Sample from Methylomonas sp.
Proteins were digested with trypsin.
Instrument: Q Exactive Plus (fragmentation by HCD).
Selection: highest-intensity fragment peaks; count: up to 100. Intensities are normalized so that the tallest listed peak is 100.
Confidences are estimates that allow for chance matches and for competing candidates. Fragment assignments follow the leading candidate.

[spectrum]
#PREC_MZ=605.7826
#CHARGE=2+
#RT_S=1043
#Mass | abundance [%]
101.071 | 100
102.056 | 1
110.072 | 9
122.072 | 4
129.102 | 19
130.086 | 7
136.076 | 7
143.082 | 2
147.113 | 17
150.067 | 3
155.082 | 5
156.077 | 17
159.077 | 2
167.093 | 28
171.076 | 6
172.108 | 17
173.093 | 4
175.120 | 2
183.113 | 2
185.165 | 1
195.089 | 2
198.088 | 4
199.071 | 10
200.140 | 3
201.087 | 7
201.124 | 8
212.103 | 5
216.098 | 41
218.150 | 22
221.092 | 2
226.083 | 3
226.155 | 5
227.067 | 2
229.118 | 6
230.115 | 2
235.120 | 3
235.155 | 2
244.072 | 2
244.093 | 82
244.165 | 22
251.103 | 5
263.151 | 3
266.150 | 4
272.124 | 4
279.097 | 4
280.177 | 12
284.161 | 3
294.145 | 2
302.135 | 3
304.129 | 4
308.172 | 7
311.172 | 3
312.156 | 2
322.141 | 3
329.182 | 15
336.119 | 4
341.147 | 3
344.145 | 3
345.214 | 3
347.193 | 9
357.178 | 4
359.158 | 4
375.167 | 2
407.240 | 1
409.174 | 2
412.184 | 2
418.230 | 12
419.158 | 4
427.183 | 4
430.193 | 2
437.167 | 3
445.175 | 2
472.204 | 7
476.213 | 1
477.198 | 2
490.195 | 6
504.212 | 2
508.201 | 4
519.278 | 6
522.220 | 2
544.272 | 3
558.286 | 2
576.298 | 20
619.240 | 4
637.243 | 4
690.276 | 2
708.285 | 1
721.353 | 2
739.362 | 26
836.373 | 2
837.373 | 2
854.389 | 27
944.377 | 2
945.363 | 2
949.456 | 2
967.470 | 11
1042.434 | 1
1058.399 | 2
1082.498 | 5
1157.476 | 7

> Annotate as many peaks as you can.
101.071 a1 | 102.056 imm E | 129.102 y1-H2O | 130.086 y1-NH3 | 136.076 imm Y | 147.113 y1 | 155.082 int TA-H2O | 159.077 int GT | 173.093 int TA | 200.140 y2-H2O | 201.087 int AE | 201.124 y2-NH3 | 212.103 int GTA-H2O | 216.098 a2 | 218.150 y2 | 221.092 int YG | 226.083 b2-H2O | 229.118 int DI | 230.115 int GTA | 244.093 b2 | 251.103 int DY-CO | 272.124 int AEA | 279.097 int DY | 302.135 int TAE | 304.129 int YGT-H2O | 322.141 int YGT | 329.182 a3 | 336.119 int DYG | 344.145 int DID | 347.193 y3 | 357.178 b3 | 359.158 int GTAE | 418.230 y4 | 437.167 int DYGT | 472.204 b4 | 519.278 y5 | 558.286 y6-H2O | 576.298 y6 | 721.353 y7-H2O | 739.362 y7 | 836.373 y8-H2O | 837.373 y8-H2O 13C | 854.389 y8 | 949.456 y9-H2O | 967.470 y9 | 1082.498 y10

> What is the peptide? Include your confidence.
[Carbamidomethyl]-ADIDYGTAEAK
Chance of being right: 0.85

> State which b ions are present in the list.
b2, b3 and b4.

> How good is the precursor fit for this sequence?
Against the calculated m/z of 605.7829, the error is -0.6 ppm.

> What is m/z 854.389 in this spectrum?
The peak at m/z 854.389 is the ion y8, which here means the last 8 residues (DYGTAEAK), charge 1+.

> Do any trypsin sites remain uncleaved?
Count: 0.